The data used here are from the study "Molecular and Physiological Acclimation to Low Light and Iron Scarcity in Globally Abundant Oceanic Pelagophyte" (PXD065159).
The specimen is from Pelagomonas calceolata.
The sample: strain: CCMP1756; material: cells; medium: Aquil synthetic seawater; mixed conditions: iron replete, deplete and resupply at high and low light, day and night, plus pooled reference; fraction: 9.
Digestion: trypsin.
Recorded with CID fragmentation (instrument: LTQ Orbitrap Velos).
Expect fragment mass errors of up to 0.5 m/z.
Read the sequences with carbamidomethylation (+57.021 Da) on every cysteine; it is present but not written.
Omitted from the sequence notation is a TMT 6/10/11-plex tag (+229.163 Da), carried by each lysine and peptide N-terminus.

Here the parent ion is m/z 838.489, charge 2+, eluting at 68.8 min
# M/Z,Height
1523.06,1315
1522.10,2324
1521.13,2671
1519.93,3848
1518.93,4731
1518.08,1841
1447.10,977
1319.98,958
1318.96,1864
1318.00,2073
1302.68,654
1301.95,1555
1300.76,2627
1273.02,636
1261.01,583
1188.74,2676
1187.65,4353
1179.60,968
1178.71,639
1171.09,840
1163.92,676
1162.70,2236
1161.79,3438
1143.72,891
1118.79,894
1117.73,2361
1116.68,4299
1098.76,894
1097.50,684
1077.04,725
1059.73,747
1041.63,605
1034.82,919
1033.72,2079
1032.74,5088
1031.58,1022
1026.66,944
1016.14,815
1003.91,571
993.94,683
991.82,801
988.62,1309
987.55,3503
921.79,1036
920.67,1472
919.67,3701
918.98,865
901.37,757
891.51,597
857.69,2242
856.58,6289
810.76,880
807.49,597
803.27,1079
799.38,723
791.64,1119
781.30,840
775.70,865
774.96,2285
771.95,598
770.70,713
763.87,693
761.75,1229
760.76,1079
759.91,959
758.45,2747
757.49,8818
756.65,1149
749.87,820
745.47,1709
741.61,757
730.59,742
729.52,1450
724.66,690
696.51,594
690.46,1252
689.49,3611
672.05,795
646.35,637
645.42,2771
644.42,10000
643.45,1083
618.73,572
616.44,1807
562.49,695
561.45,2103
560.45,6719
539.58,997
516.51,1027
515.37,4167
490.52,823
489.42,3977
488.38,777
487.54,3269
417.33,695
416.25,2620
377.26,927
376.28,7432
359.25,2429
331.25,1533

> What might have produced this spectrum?
EGVELVMEAIK
Estimated probability: 99%
Alternatives: none

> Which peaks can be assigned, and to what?
b4 at 644.42 | b5 at 757.49 | y1 at 376.28 | y3 at 560.45 | b6 at 856.58 | y7 at 1032.74 | b9 at 1187.65 | b8 at 1116.68 | b3 at 515.37 | y2 at 489.42 | y6 at 919.67 | y4 at 689.49 | b7 at 987.55 | y8 at 1161.79 | b4 M+1 at 645.42 | b5 M+1 at 758.45 | b9 M+1 at 1188.74 | b10 at 1300.76 | b2 at 416.25 | b1 at 359.25 | b8 M+1 at 1117.73 | b6 M+1 at 857.69 | y8 M+1 at 1162.70 | y3 M+1 at 561.45 | y7 M+1 at 1033.72 | a4 at 616.44 | b10 M+1 at 1301.95 | a1 at 331.25 | y6 M+1 at 920.67 | a5 at 729.52 | b7 M+1 at 988.62 | y4 M+1 at 690.46 | b3 M+1 at 516.51 | y1 M+1 at 377.26 | y8-H2O at 1143.72 | y2 M+1 at 490.52 | b2 M+1 at 417.33

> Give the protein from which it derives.
phosphopyruvate hydratase (PCAL00307_LOCUS10991, A0A7S4E7G4), residues 255 to 265; the same sequence is also encoded elsewhere (other genes: 1).

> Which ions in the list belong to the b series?
b1, b2, b3, b4, b5, b6, b7, b8, b9 and b10.

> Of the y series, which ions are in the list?
y1, y2, y3, y4, y6, y7 and y8.